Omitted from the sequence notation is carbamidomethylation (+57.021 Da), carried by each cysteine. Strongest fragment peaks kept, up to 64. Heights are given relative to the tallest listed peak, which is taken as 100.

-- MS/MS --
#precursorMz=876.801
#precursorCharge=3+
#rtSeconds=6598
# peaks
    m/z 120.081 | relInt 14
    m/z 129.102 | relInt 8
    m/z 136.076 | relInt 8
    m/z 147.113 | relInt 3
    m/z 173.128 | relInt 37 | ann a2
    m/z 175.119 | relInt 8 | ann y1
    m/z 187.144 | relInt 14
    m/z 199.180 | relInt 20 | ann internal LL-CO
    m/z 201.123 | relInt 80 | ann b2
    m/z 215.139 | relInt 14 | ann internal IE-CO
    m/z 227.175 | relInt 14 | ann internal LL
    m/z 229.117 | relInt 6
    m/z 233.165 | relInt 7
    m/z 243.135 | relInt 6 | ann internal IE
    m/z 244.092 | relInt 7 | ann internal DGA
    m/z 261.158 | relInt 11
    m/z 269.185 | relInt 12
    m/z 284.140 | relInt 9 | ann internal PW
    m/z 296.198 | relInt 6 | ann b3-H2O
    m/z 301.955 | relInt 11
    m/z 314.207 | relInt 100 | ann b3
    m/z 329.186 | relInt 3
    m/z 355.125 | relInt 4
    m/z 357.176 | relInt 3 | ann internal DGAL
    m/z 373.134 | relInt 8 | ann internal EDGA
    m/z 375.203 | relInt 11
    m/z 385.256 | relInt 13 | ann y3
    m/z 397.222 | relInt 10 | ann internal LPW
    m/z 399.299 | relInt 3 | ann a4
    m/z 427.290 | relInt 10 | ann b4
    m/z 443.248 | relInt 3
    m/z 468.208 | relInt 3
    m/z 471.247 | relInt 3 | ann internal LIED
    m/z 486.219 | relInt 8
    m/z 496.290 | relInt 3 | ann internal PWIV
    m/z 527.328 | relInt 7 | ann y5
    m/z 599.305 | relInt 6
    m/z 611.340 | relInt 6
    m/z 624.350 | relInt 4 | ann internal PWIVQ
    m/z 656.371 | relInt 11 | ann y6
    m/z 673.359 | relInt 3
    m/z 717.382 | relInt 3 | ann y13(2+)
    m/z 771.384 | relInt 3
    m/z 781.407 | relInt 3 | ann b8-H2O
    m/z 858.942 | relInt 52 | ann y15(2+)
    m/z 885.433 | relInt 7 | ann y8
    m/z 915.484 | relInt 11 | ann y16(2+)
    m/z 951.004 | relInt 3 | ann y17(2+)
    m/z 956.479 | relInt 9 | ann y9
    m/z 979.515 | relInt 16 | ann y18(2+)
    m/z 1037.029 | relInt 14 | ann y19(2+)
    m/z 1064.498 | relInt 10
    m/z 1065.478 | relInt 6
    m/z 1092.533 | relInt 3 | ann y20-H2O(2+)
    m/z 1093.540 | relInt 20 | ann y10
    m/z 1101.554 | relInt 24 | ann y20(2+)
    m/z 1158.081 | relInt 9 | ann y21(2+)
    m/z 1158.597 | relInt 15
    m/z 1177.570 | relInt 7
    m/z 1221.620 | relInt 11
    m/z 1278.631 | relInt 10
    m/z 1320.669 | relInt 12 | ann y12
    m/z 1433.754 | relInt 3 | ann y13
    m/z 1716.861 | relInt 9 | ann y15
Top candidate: SLLIEDGALPWIVQHANDEAAPIR (99%)
Modifications: none; Calculated monoisotopic mass: 2627.3708 Da; Bond coverage: 17 of 23; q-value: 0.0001; Neutral mass: 2627.381 Da; Order not fixed by the main ion series: S1-L2, P10-W11, V13-Q14, N17-D18, P22-I23
Further peaks fit a co-eluting peptide: FLNVTIDEFANEALR, charge 2, m/z 876.45; its peaks: b2 261.158, b3 375.203, y6 673.359, y9 1064.498, y11 1278.631

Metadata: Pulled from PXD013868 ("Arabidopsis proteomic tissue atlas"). Source species: Arabidopsis thaliana. Sample conditions: strain: Columbia-0; genotype: wild type. Digestion enzyme: trypsin. These are HCD spectra acquired on Q Exactive HF.